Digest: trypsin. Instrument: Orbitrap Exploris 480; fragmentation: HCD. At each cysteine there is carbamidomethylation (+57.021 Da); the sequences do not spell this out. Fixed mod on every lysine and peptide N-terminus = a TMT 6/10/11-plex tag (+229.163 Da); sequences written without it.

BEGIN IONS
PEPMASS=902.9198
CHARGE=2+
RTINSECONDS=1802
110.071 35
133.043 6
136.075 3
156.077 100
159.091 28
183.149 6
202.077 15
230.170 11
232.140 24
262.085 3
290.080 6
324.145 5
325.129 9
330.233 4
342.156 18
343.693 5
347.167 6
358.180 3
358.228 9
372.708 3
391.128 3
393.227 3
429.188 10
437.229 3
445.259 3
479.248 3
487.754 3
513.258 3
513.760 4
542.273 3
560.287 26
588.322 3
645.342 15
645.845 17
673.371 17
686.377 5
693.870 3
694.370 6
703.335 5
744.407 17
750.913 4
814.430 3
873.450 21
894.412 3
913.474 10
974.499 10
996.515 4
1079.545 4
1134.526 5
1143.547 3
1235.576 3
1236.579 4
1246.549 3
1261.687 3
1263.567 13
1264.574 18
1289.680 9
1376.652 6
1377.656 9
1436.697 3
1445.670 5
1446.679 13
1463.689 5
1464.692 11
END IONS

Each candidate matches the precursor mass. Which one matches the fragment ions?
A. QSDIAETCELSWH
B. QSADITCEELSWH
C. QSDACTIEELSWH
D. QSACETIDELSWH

QSDIAETCELSWH, labeled A. Ion matches (b and y): 15 for A, 11 for B, 11 for C and 10 for D.

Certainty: 0.99
Fragment assignments: 110.071 = Imm-H; 133.043 = Imm-C(cam); 156.077 = y(1); 159.091 = Imm-W; 230.170 = whole tag; 262.085 = int. TC; 290.080 = int. CE; 324.145 = y(2)-H2O; 330.233 = a(1); 342.156 = y(2); 358.228 = b(1); 391.128 = int. ETC; 429.188 = y(3); 445.259 = b(2); 542.273 = y(4); 560.287 = b(3); 673.371 = b(4); 744.407 = b(5); 873.450 = b(6); 894.412 = prec-NH3²⁺; 974.499 = b(7); 1134.526 = b(8); 1235.576 = a(9); 1236.579 = a(9) M+1; 1246.549 = b(9)-NH3; 1263.567 = b(9); 1264.574 = b(9) M+1; 1376.652 = b(10); 1377.656 = b(10) M+1; 1445.670 = b(11)-H2O; 1463.689 = b(11)